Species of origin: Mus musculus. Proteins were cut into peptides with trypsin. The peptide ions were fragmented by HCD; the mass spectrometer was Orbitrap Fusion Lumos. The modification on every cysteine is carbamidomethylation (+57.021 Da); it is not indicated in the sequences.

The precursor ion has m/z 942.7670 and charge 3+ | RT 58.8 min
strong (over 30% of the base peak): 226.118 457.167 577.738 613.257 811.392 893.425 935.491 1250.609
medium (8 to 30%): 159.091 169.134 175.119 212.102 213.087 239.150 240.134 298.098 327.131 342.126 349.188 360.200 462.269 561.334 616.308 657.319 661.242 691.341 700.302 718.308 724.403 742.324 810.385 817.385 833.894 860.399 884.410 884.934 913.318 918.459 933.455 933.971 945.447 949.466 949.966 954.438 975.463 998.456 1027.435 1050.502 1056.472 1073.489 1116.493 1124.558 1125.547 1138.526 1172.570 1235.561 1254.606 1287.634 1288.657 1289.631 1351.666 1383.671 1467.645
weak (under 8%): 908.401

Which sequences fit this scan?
{"HCAYEHDIQALSTQVQQVQDDGQR": "99%"}

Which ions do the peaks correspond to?
y1: 175.119
b2: 298.098
y3: 360.200
b7++: 457.167
b9++: 577.738
b10++: 613.257
b5: 661.242
y6-H2O: 700.302
y6: 718.308
y7: 817.385
b7: 913.318
y8: 945.447
y9-NH3: 1056.472
y9: 1073.489
y10: 1172.570
y12-H2O: 1383.671

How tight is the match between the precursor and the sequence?
The m/z calculates to 942.7668, so the error is +0.2 ppm.